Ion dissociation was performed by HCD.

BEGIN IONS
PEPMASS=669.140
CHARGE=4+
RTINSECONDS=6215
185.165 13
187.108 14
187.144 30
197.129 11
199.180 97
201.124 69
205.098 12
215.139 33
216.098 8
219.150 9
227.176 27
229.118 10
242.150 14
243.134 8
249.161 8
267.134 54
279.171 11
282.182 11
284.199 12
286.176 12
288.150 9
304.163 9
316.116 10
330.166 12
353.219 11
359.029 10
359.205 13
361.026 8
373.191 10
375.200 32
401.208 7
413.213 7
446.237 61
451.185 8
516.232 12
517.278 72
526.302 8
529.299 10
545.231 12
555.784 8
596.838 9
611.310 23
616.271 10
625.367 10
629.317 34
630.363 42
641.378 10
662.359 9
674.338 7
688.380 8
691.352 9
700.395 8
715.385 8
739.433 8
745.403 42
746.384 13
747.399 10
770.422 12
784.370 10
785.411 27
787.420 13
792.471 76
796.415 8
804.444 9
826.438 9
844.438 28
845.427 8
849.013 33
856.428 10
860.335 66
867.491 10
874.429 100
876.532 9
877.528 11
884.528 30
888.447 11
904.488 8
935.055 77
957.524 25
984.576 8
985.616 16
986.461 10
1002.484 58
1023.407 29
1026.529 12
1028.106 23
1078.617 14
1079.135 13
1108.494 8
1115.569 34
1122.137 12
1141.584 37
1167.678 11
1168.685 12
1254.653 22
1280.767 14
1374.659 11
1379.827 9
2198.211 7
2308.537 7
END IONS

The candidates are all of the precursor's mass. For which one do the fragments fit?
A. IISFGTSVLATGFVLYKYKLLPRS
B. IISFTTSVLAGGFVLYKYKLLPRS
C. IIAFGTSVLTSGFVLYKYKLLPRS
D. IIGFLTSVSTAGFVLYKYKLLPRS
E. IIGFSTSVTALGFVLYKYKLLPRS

E, sequence IIGFSTSVTALGFVLYKYKLLPRS. A count of matched b and y ions gives 11 for A, 7 for B, 7 for C, 9 for D and 15 for E.

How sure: 99%
Explained peaks: 199.18 (a2), 227.18 (b2), 242.15 (int. ALG), 284.20 (b3), 286.18 (int. TAL), 359.21 (y3), 792.47 (y13^2), 849.01 (y14^2), 876.53 (y7), 884.53 (y15^2), 935.06 (y16^2), 984.58 (y17^2), 1028.11 (y18^2), 1078.62 (y19^2), 1122.14 (y20^2), 1167.68 (y9), 1168.69 (y9 M+1), 1280.77 (y10), 1379.83 (y11)
Probable co-eluting peptide: SLEADLMQLQEDLAAAER (3+), giving 201.12 (b2), 304.16 (y2), 330.17 (b3), 375.20 (y3), 446.24 (y4), 516.23 (b5), 629.32 (b6), 874.43 (y8), 1002.48 (y9), 1115.57 (y10)